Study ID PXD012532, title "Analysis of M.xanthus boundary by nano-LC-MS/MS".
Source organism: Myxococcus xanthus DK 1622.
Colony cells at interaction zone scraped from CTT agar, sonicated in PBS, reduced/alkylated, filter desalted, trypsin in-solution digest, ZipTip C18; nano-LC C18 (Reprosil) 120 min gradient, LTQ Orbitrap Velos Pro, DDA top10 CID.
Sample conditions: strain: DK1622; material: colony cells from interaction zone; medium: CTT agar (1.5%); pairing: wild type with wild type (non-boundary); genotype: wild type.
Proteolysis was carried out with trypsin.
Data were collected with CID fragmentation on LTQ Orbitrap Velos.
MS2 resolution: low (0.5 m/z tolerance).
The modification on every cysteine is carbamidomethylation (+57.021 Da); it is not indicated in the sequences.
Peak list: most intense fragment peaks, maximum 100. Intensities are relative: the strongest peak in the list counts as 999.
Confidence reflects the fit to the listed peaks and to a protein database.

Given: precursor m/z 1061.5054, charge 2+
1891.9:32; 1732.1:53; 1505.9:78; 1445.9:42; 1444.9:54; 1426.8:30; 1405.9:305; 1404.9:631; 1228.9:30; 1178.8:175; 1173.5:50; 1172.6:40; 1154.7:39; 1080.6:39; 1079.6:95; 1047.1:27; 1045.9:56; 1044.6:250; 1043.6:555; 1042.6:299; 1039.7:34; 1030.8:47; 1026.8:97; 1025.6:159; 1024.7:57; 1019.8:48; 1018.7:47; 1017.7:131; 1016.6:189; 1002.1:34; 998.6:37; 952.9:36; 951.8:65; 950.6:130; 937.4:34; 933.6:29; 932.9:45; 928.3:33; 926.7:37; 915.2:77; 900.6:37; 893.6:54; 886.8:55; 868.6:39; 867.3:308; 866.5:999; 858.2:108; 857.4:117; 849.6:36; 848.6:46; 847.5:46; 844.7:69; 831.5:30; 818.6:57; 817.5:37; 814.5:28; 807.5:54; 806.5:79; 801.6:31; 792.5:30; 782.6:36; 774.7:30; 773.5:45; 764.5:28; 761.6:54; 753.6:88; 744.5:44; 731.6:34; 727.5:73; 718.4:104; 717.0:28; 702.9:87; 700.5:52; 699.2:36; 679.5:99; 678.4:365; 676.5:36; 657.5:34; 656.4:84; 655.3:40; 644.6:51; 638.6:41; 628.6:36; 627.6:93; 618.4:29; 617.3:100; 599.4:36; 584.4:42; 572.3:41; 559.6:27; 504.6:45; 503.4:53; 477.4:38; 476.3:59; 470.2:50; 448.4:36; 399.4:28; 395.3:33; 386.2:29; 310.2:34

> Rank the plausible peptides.
FAGDPETPEVEGSKPWYGR
Confidence in the match: confident, 99%
Other contenders: none in contention

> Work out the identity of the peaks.
y15++ = 866.5; y12 = 1404.9; b10 = 1043.6; y5 = 678.4; y12 isotope = 1405.9; b10 isotope = 1044.6; y10 = 1178.8; b10-H2O = 1025.6; y8 = 950.6; b7 = 718.4; b6 = 617.3; y5 isotope = 679.5; b10-H2O isotope = 1026.8; y9 = 1079.6; y13++ = 753.6; y12++ = 702.9; y6 = 806.5; y13 = 1505.9; y8 isotope = 951.8; y7 = 893.6; b14 = 1444.9; b7-H2O = 700.5; b5-H2O = 470.2; b14 isotope = 1445.9; b11 = 1172.6; y9 isotope = 1080.6; b11-H2O = 1154.7; b6-H2O = 599.4; y3 = 395.3; b14-H2O = 1426.8; b6 isotope = 618.4; y8-NH3 = 933.6

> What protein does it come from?
PEGA domain-containing protein (MXAN_5738, Q1D0E8), residues 258 to 276.

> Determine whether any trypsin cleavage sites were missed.
There are none.